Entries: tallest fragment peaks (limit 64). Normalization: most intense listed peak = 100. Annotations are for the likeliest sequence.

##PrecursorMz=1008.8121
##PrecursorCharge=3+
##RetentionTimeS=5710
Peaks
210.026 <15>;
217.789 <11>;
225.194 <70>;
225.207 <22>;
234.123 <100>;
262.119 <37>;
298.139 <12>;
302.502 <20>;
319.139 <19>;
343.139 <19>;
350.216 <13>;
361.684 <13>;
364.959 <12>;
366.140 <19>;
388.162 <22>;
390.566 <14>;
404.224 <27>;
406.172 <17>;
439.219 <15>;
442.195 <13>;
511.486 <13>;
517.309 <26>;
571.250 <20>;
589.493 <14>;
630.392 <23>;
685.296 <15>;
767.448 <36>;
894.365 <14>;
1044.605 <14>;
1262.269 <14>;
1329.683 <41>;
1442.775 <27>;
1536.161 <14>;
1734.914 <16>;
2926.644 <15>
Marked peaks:
y(3) +TQR: 404.22
y(4) +L: 517.31
y(5) +L: 630.39
y(6) +H: 767.45
y(11): 1329.68
y(12) +L: 1442.78
b(2) +(+57.02)-GF: 262.12
b(3) +G: 319.14
b(4) +S: 406.17
b(4)-H2O: 388.16
a(2): 234.12
Hits: {"(+57.02)-GFGSLNDEGEGEFWLGNDYLHLLTQR": 0.40}

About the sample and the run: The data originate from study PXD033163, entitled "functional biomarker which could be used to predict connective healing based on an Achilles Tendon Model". The sample was taken from Homo sapiens. Recorded for this sample: material: Achilles tendon biopsy; clinical group: acute Achilles tendon rupture; method: C18 nanoLC, Q Exactive HF, data-dependent HCD. Enzyme: trypsin. Fragmentation | HCD.